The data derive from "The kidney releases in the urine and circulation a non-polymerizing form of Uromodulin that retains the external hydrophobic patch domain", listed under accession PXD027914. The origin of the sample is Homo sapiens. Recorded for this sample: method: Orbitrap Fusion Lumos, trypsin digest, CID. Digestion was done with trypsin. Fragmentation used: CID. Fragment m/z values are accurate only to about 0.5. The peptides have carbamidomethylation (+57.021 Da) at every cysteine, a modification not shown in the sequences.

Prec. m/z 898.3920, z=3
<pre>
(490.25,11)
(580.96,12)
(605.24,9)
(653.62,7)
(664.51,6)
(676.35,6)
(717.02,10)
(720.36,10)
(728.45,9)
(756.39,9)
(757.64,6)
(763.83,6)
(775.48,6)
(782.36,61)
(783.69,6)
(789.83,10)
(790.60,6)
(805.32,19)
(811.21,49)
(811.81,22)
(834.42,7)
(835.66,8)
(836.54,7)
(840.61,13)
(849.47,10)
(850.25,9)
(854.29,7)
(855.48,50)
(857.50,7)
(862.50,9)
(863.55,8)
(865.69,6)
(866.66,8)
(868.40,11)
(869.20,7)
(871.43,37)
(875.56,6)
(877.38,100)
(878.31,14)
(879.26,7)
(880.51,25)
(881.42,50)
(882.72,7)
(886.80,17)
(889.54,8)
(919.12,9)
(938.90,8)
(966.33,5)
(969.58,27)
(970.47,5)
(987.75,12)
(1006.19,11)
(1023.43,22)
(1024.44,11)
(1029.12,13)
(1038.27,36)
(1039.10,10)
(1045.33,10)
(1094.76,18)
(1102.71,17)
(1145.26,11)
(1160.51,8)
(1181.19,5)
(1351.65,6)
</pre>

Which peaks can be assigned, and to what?
490.25 y5+
605.24 y6+
720.36 y7+
966.33 y9+
1023.43 y10+
1160.51 y11+
580.96 y11++
875.56 y17++
919.12 y18++
969.58 y19++
1038.27 y20++
1094.76 y21++
1145.26 y22++
763.83 y22+++
811.21 y24+++
849.47 y25+++
756.39 b7+
857.50 b8+
987.75 b19++
1102.71 b21++
1029.12 y20-H2O++
855.48 b17-H2O++
728.45 a7+
1045.33 b20++ or b10+
1024.44 y10+ 13C

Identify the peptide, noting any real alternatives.
FDAATLHTSTAM(ox)AAQHGMDDDGTGQK - 0.99

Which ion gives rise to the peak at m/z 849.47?
Assignment for m/z 849.47: y25+++, i.e. the last 25 residues (DAATLHTSTAMAAQHGMDDDGTGQK), charge 3+.

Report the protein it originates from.
Gelsolin (GSN, P06396), residues 422 to 447.